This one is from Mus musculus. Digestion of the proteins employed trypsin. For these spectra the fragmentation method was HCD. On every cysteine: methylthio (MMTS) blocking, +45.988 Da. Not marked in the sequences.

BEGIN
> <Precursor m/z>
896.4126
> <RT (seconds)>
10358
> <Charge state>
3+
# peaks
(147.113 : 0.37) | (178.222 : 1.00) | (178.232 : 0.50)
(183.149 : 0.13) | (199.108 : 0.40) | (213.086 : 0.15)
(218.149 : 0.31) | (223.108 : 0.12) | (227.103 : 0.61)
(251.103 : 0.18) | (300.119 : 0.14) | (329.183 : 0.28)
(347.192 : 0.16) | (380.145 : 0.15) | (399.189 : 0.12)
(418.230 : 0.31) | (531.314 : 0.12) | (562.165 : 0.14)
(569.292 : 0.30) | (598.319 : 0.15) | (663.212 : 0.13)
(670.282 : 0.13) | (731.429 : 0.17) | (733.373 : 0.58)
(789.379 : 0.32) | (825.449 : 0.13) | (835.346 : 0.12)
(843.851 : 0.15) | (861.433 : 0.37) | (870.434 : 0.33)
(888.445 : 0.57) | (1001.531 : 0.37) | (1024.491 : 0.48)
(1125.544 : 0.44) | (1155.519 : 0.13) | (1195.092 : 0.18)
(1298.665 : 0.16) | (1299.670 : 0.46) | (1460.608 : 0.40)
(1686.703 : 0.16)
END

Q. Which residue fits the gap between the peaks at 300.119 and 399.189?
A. Peak-to-peak difference 99.070; matches valine (V), residue mass 99.068.

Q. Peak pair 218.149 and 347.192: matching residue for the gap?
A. Observed difference: 129.043. Matching residue: glutamate (E). Residue mass: 129.043.

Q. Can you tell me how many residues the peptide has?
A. Number of residues: 25.

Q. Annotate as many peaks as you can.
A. 147.11 (y1); 218.15 (y2); 347.19 (y3); 418.23 (y4); 531.31 (y5); 733.37 (y7); 861.43 (y8); 1024.49 (y9); 1125.54 (y10); 1460.61 (y13); 1686.70 (y15); 843.85 (y15(2+)); 300.12 (b3); 399.19 (b4); 569.29 (b6); 789.38 (b8); 888.45 (b9); 1001.53 (b10); 329.18 (y3-H2O); 835.35 (y15-NH3(2+)); 870.43 (b9-H2O); 199.11 (internal PE-CO); 213.09 (internal PD); 227.10 (internal PE); 562.17 (internal PECGE); 663.21 (internal PECGET)

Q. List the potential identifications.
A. SPDVGLYGVIPECGETYQSDLAEAK
How sure: high, 99%

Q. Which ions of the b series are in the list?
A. b3, b4, b6, b8, b9 and b10.

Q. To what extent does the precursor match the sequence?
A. Using the theoretical m/z of 896.4120, one obtains an error of +0.6 ppm.